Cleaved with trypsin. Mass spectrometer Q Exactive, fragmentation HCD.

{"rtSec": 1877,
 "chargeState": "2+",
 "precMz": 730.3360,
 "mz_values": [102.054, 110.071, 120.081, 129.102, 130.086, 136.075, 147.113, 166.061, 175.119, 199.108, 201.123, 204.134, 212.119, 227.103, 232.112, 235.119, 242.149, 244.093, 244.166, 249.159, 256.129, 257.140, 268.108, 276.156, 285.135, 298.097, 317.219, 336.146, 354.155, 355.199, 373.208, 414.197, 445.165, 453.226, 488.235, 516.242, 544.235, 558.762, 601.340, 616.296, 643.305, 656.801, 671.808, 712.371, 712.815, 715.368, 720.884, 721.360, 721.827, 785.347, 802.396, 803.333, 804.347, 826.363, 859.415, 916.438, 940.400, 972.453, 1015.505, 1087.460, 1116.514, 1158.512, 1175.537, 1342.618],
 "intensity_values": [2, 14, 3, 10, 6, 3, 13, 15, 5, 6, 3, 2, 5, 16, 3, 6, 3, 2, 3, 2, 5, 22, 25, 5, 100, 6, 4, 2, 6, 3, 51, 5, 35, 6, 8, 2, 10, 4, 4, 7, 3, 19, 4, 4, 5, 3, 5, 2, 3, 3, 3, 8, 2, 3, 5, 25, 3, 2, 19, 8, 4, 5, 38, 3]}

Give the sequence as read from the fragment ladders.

The precursor sits at m/z 730.3360 with charge 2+, so the neutral mass is 1458.657 Da.

y series, read from the C-terminus, beginning at water plus a proton (19.018):
y1 147.113: +128.095 = K
y2 276.156: +129.043 = E
y3 373.208: +97.052 = P
y4 488.235: +115.027 = D
y5 616.296: +128.061 = Q
y6 715.368: +99.072 = V
y7 802.396: +87.028 = S
y8 859.415: +57.019 = G
y9 916.438: +57.023 = G
y10 1015.505: +99.067 = V
y11 1175.537: +160.032 = C(+57.02)
Remainder from the last y ion to MH+: 284.13 = a gap that fits F + H (order open)

b series, N-terminal end first, starting from the mass of a proton (1.007):
b2 285.135: +284.128 = a gap that fits F + H (order open)
b3 445.165: +160.030 = C(+57.02)
b4 544.235: +99.070 = V
b? 1087.460: +543.225 = a gap (residues unknown)
From: last b ion; to: whole peptide (MH+ - H2O); difference: 354.19 = a gap (residues unknown)

Together the steps give [284.128]C(+57.02)VGGSVQDPEK, with each open stretch written as its mass.

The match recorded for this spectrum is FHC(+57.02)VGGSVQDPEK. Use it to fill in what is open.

FH accounts for the 284.128 gap (calc. 284.127).
Total: 1458.656 Da calculated, 1458.657 Da from the precursor.

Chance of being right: 99%
Fragment matches: 285.135 -> b2; 373.208 -> y3; 1175.537 -> y11; 445.165 -> b3; 916.438 -> y9; 257.140 -> a2; 1015.505 -> y10; 656.801 -> y12^2; 227.103 -> int PE; 110.071 -> immonium H; 147.113 -> y1; 129.102 -> y1-H2O; 544.235 -> b4; 488.235 -> y4; 1087.460 -> b10; 616.296 -> y5; 199.108 -> int PE-CO; 130.086 -> y1-NH3; 298.097 -> int HC(+57.02); 859.415 -> y8; 276.156 -> y2; 1158.512 -> y11-NH3; 721.827 -> parent-NH3^2; 120.081 -> immonium F; 355.199 -> y3-H2O; 715.368 -> y6; 802.396 -> y7; 826.363 -> b8-H2O; 102.054 -> immonium E; 516.242 -> a4; 244.093 -> int QD